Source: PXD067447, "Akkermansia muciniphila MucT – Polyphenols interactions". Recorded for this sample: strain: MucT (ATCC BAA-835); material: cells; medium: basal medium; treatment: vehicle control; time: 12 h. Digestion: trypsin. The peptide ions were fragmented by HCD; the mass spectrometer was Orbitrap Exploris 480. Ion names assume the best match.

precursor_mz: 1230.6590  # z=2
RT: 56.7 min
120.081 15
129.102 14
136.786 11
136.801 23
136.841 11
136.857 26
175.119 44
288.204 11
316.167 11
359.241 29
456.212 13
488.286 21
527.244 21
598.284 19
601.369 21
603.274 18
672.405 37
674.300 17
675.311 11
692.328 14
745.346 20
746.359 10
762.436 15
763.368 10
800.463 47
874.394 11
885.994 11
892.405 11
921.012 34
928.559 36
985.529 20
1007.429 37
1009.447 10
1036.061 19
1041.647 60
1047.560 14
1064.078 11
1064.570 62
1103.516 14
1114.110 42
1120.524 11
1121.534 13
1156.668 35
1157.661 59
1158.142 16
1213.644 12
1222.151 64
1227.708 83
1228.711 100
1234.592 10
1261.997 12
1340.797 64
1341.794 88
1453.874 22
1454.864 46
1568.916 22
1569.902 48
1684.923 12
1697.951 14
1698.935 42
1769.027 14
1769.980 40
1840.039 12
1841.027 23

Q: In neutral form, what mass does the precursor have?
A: 2459.303 Da, where the mass equals 2 times (m/z − 1.00728).

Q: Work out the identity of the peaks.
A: 175.119 = y1; 288.204 = y2; 359.241 = y3; 488.286 = y4; 601.369 = y5; 672.405 = y6; 800.463 = y7; 928.559 = y8; 1041.647 = y9; 1156.668 = y10; 1227.708 = y11; 1340.797 = y12; 1453.874 = y13; 1568.916 = y14; 1697.951 = y15; 1840.039 = y17; 1064.078 = y20++; 692.328 = b7; 763.368 = b8; 892.405 = b9; 1007.429 = b10; 1120.524 = b11; 316.167 = b3-H2O; 603.274 = b6-H2O; 745.346 = b8-H2O; 874.394 = b9-H2O; 1222.151 = precursor-NH3++; 120.081 = imm. F; 1121.534 = b11 isotope; 1228.711 = y11 isotope; 1341.794 = y12 isotope; 1841.027 = y17 isotope

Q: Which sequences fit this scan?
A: FSVGTEAAEDIIADLKQALEAIR [99%]

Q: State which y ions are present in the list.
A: y1, y2, y3, y4, y5, y6, y7, y8, y9, y10, y11, y12, y13, y14, y15, y17 and y20.

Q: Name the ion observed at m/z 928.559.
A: m/z 928.559, ion y8, the last 8 residues (KQALEAIR), charge 1+.